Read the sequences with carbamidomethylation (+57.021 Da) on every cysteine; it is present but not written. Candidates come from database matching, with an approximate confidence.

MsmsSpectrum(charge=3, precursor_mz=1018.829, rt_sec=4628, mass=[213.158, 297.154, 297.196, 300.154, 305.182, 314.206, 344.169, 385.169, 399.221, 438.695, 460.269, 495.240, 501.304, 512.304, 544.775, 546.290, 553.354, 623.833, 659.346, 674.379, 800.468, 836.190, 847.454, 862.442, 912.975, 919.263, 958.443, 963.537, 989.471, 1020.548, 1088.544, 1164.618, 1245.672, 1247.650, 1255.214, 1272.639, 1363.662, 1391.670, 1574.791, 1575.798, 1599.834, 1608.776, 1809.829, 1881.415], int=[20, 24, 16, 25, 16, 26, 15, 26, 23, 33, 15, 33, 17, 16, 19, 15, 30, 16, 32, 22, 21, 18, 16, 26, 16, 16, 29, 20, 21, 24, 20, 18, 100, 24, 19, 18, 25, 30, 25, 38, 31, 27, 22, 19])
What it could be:
#1 M(+15.99)ENTRVEIVTTTPSSM(+15.99)PQGYVIQVWR | 90%
Theoretical neutral mass: 3053.4950 Da | Explained intensity: 50% | Bonds covered: 10 of 25 | Source protein: Uncharacterized protein (NITMOv2_2883, A0A0K2GEK4) | Location: 101-126 | Protein's organism: Nitrospira moscoviensis | Neutral mass: 3053.465 Da | Order not shown by the fragments: M1-E7, P13-S14, S15-M16, P17-Q18, V21-Q23, V24-R26
Explained peaks:
* 1245.672 = y10
* 1575.798 = b14
* 438.695 = b7 2+
* 495.240 = b8 2+
* 1599.834 = y14-CH4SO
* 1391.670 = b12
* 314.206 = int IVT
* 300.154 = int TTP
* 1020.548 = y8
* 1809.829 = b16
* 989.471 = b8
* 800.468 = y6
* 1088.544 = b9
* 213.158 = int IV
* 963.537 = y7
* 544.775 = b9 2+
* 1272.639 = b11-H2O
* 460.269 = y3
* 344.169 = y2-NH3

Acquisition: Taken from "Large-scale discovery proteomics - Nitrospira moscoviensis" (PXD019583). The sample comes from Nitrospira moscoviensis. Conditions of this sample: run type: fraction series; strain: M-1; genome: NZ_CP011801.1; material: cells; medium: NOB mineral salts medium with nitrite; setting: membrane bioreactor, steady state; extract: soluble protein fraction, high pH reversed-phase fractionated; fraction: high pH fraction 6. The proteins had been digested by trypsin. Data were collected on Q Exactive.